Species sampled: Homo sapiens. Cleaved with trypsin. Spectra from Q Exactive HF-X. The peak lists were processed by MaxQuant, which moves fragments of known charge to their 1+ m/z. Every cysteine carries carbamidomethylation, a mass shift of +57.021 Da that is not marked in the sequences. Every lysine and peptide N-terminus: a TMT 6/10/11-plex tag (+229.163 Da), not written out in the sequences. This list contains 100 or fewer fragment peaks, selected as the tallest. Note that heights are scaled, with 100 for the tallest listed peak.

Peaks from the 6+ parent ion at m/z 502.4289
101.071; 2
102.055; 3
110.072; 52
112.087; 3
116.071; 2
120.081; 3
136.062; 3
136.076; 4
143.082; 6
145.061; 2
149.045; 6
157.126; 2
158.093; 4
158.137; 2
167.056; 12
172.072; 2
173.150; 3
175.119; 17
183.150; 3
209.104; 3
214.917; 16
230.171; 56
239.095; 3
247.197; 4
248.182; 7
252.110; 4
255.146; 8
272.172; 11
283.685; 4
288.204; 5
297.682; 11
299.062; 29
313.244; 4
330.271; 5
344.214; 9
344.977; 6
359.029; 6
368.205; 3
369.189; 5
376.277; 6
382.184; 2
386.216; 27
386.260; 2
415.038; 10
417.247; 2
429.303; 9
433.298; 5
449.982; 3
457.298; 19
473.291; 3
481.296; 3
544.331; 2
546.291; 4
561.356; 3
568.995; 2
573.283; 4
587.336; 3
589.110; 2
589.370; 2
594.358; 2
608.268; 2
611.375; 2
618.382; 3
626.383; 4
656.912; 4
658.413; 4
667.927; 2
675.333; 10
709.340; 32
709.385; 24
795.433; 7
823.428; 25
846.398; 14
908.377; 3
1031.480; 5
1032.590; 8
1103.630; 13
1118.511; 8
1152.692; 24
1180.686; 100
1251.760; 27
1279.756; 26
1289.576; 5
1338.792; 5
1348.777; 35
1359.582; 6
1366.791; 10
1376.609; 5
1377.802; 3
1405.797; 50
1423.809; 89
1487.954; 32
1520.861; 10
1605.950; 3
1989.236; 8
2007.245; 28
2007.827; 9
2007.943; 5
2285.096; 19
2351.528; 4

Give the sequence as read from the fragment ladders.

The precursor at m/z 502.4289 with charge 6+ has a neutral mass of 3008.530 Da.

Starting from water plus a proton (19.018), the y series reads from the C-terminus:
y1 175.119: +156.101 = R
y2 272.172: +97.053 = P
y3 386.216: +114.044 = N
y? 709.340: +323.124 = perhaps H + W (order unknown)
y? 846.398: +137.058 = H
y? 1031.480: +185.082 = perhaps A + N, or G + Q (order unknown)
y? 1118.511: +87.031 = S
y? 1289.576: +171.065 = perhaps G + N (order unknown)
y? 1376.609: +87.033 = S
Between the last y ion and the whole peptide (MH+): 1632.93 = a gap of unknown composition

The b-ion series, read from the N-terminus, with a start of 1.007 (one proton):
b1 344.214: +343.207 = N with the terminal +229.16
b2 457.298: +113.084 = L/I
b3 594.358: +137.060 = H
b4 709.385: +115.027 = D
b5 823.428: +114.043 = N
b6 1180.686: +357.258 = K(+229.16)
b7 1279.756: +99.070 = V
b8 1366.791: +87.035 = S
b9 1423.809: +57.018 = G
b10 1520.861: +97.052 = P

b 1520.861 plus y 1376.609 differs from the neutral mass plus two protons by 113.07 = L/I

So far the sequence reads NLHDNKVSGPLS<gap 171.065>S<gap 185.082>H<gap 323.124>NPR, with masses in place of the unread parts. Leu and Ile weigh the same, so both are written L.

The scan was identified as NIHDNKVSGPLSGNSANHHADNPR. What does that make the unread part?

171.065 Da is GN, whose residues add up to 171.064.
185.082 Da is AN, whose residues add up to 185.080.
323.124 Da is HAD, whose residues add up to 323.123.
Calculated mass 3008.533 Da; observed 3008.530 Da.

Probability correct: 99%
Peak assignments: immonium H 110.072, immonium R-NH3 112.087, internal-SG 145.061, y1-NH3 158.093, internal-GN 172.072, y1 175.119, internal-HA 209.104, tag ion 230.171, internal-NH 252.110, y2-NH3 255.146, y2 272.172, b3^2+ 297.682, b1 344.214, y3-H2O 368.205, y3-NH3 369.189, y3 386.216, a2 429.303, b2 457.298, internal-DNK 587.336, b3 594.358, y11-NH3^2+ 608.268, internal-NKVS 658.413, y6 709.340, b4 709.385, a5 795.433, b5 823.428, y7 846.398, y9 1031.480, y10 1118.511, a6 1152.692, b6 1180.686, a7 1251.760, b7 1279.756, y12 1289.576, a8 1338.792, b8-H2O 1348.777, y13-NH3 1359.582, b8 1366.791, y13 1376.609, b9-H2O 1405.797, b9 1423.809, b10 1520.861